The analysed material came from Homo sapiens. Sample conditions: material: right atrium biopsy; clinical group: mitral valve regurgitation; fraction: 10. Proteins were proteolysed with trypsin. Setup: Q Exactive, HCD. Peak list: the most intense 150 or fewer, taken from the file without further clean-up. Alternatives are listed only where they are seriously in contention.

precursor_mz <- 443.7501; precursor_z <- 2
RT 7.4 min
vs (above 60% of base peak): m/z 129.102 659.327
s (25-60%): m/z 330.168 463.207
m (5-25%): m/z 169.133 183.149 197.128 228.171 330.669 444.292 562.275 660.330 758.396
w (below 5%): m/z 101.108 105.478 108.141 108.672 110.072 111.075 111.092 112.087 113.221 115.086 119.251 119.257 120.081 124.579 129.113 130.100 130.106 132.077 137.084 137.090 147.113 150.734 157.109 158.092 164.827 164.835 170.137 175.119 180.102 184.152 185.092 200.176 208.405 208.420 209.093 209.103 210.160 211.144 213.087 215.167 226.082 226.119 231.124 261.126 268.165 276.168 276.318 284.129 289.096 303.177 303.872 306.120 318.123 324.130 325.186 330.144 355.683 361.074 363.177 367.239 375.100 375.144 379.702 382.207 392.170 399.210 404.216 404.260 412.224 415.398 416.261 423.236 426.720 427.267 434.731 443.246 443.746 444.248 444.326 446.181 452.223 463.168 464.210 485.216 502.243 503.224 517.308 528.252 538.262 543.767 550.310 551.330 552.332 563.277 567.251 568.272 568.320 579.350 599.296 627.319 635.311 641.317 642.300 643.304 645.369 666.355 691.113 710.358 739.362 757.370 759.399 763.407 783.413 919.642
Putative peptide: KVPVAGC(cam)R
Probability: 99%
PTMs: carbamidomethylation on C7
Molecular formula: C37H67N13O10S
Backbone bonds with an ion: 6 of 7
Protein's organism: Homo sapiens
Precursor neutral mass: 885.486 Da
Residues the ladder does not order: G6-C7
What each peak is:
| m/z | ion |
|---|---|
| 101.11 | a1 |
| 112.09 | imm(R-NH3) |
| 129.11 | imm(R) |
| 157.11 | y1-H2O |
| 158.09 | y1-NH3 |
| 169.13 | int(VP-CO) |
| 170.14 | int(VP-CO) M+1 |
| 175.12 | y1 |
| 197.13 | int(VP) |
| 200.18 | a2 |
| 210.16 | b2-H2O |
| 211.14 | b2-NH3 |
| 228.17 | b2 |
| 268.17 | b6-NH3^2+ |
| 289.10 | int(AGC(cam)) |
| 318.12 | y2-NH3 |
| 325.19 | int(PVAG) |
| 330.17 | y6^2+ |
| 330.67 | y6^2+ M+1 |
| 375.14 | y3-NH3 |
| 379.70 | y7^2+ |
| 392.17 | y3 |
| 443.75 | parent^2+ |
| 444.25 | parent^2+ M+1 |
| 446.18 | y4-NH3 |
| 463.21 | y4 |
| 464.21 | y4 M+1 |
| 485.22 | int(PVAGC(cam)) |
| 562.28 | y5 |
| 563.28 | y5 M+1 |
| 642.30 | y6-NH3 |
| 643.30 | y6-NH3 M+1 |
| 659.33 | y6 |
| 660.33 | y6 M+1 |
| 758.40 | y7 |
| 759.40 | y7 M+1 |
Likely also present: DKHADPDFTRK/3 at m/z 443.89, with y1 147.11, y3 404.26, b4 452.22, y4 551.33, b5 567.25, y5 666.36, y6 763.41